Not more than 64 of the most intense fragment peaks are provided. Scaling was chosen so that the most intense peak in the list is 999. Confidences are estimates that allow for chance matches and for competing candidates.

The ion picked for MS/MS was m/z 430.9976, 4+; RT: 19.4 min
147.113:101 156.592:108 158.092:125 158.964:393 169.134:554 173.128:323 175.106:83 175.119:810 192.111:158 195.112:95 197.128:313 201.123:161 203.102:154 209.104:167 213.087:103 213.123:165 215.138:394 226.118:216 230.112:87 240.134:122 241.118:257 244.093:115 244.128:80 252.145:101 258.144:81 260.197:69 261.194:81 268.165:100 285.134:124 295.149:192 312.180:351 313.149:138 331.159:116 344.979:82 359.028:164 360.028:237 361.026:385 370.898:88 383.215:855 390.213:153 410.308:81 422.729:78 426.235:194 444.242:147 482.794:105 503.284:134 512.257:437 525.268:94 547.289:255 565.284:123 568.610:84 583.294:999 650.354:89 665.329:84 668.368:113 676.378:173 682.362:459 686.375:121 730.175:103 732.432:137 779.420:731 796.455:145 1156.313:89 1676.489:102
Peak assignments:
y(1) +R: 175.119
y(2) +H: 312.180
y(2)^2: 156.592
y(3) +A: 383.215
y(3)^2: 192.111
y(4) +E: 512.257
y(5) +A: 583.294
y(6) +V: 682.362
y(7) +P: 779.420
y(7)^2: 390.213
y(13)^2: 732.432
b(2) +KE: 258.144
y(1)-17: 158.092
y(2)-17: 295.149
y(5)-18: 565.284
y(6)-17: 665.329
b(2)-18: 240.134
b(2)-17: 241.118
b(7)-18: 796.455
internal PV-28: 169.134
internal LS-28: 173.128
internal PV: 197.128
internal LS: 201.123
internal AH: 209.104
internal DK: 244.128
internal PVA: 268.165
internal SDK-18: 313.149
internal SDK: 331.159
internal LSDK: 444.242
Call: KELSDKLKPVAEAHR (0.99)
Modifications: none | Chemical formula: C75H129N23O23 | Calculated mass: 1719.9632 Da | Precursor error: -1.1 ppm | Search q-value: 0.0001 | Protein match: Protein disulfide-isomerase (MMYC01_208773, A0A175VSH5) | Location: 260-274 | Species: Madurella mycetomatis | Precursor neutral mass: 1719.961 Da | Order not fixed by the main ion series: K1-E2, L3-K8

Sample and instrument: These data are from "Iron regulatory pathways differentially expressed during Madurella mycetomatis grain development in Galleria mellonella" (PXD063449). Sample from Madurella mycetomatis. Recorded for this sample: strain: MM55; material: mycelia; treatment: iron limitation; time: 7 days; medium: iron-deplete yeast nitrogen base with glucose and glutamine, pH 6.5; extract: SDS lysate, FASP tryptic digest. The protein sample was treated with trypsin for digestion. Precursors were fragmented using HCD; instrument: Q Exactive.